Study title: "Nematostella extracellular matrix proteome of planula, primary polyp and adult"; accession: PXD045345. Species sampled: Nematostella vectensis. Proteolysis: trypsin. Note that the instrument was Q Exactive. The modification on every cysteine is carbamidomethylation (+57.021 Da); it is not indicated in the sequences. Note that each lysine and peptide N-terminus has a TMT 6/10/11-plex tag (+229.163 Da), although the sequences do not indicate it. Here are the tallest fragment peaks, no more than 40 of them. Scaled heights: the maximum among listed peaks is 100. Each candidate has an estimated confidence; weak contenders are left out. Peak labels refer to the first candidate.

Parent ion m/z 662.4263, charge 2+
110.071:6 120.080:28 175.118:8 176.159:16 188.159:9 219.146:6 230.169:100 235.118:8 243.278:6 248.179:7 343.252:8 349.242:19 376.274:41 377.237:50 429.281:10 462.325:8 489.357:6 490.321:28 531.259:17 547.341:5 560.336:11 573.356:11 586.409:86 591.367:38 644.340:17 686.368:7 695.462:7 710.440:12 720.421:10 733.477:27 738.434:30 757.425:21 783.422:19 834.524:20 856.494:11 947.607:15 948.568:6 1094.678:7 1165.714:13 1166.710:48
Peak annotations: 376.274 -> y1, 489.357 -> y2, 586.409 -> y3, 733.477 -> y4, 834.524 -> y5, 947.607 -> y6, 377.237 -> b1, 490.321 -> b2, 591.367 -> b3, 738.434 -> b4, 948.568 -> b6, 573.356 -> b3-H2O, 720.421 -> b4-H2O, 349.242 -> a1, 462.325 -> a2, 710.440 -> a4, 120.080 -> immonium F, 230.169 -> whole tag
ID: FLTFPLK - almost certain
Molecular formula: C61[13C]8H108N10[15N]2O13
Theoretical neutral mass: 1322.8368 Da
Precursor error: +0.9 ppm
Backbone bonds with an ion: 6 of 6
Species: Nematostella vectensis
Observed mass: 1322.838 Da